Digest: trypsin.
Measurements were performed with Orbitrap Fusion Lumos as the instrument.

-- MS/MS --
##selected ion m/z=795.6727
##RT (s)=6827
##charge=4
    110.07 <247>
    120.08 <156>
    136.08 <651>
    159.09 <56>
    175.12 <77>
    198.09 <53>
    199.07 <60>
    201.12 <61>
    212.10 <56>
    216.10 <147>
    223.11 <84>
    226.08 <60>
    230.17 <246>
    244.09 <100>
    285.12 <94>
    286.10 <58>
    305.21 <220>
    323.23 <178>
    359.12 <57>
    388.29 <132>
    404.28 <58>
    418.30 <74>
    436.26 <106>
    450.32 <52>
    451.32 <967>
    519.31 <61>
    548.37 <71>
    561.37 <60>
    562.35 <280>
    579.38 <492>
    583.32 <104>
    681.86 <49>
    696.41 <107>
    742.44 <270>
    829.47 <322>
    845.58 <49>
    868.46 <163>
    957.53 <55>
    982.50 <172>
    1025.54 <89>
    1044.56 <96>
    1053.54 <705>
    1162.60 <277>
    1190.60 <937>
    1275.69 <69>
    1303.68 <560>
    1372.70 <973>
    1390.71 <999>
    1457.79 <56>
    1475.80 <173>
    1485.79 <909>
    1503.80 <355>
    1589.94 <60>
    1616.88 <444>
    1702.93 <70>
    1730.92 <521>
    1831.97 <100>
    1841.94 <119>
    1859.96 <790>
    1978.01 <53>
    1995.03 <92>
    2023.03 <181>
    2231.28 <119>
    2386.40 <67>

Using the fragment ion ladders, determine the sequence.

A precursor at m/z 795.6727 with charge 4+ means a neutral mass of 3178.662 Da.

y ladder as read from the C-terminus, with water plus a proton (19.018) as the base:
y1 451.32: +432.30 = K(+304.21)
y2 579.38: +128.06 = Q
y3 742.44: +163.06 = Y
y4 829.47: +87.03 = S
y5 957.53: +128.06 = Q
y6 1044.56: +87.03 = S
What remains between the final y ion and the whole peptide (MH+)? 2135.11 = a gap that this step does not resolve

Reading from the N-terminal end, the b series starts at a proton (1.007):
b1 436.26: +435.25 = M with the terminal +304.21
b2 583.32: +147.06 = F
b3 696.41: +113.09 = L/I
b5 868.46: +172.05 = a gap, perhaps D + G
b6 982.50: +114.04 = N
b7 1053.54: +71.04 = A
b8 1190.60: +137.06 = H
b9 1303.68: +113.08 = L/I
b10 1390.71: +87.03 = S
b11 1503.80: +113.09 = L/I
b12 1616.88: +113.08 = L/I
b13 1730.92: +114.04 = N
b14 1859.96: +129.04 = E
b15 2023.03: +163.07 = Y

Between the cleavages of b 2023.03 and y 1044.56, by the precursor mass: 113.09 = L/I

Reading, N- to C-terminus: [+304.2071]-MFL[172.05 Da]NAHLSLLNEYLSQSYQK[+304.2071] (unresolved stretches are given as masses). Each L may be isoleucine.

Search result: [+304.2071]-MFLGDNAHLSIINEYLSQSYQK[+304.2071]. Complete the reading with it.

172.05: GD, 172.048 by calculation
Its calculated mass is 3178.662 Da, and the precursor gives 3178.662.

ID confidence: almost certain, 99%
Assigned peaks:
110.07 immonium H
120.08 immonium F
136.08 immonium Y
198.09 int. SQ-H2O
201.12 int. LS
216.10 int. SQ
226.08 int. NE-H2O
244.09 int. NE
305.21 whole tag
436.26 b(1)
451.32 y(1)
561.37 y(2)-H2O
562.35 y(2)-NH3
579.38 y(2)
583.32 b(2)
696.41 b(3)
742.44 y(3)
829.47 y(4)
868.46 b(5)
957.53 y(5)
982.50 b(6)
1025.54 a(7)
1044.56 y(6)
1053.54 b(7)
1162.60 a(8)
1190.60 b(8)
1275.69 a(9)
1303.68 b(9)
1390.71 b(10)
1475.80 a(11)
1485.79 b(11)-H2O
1503.80 b(11)
1616.88 b(12)
1702.93 a(13)
1730.92 b(13)
1831.97 a(14)
1841.94 b(14)-H2O
1859.96 b(14)
1995.03 a(15)
2023.03 b(15)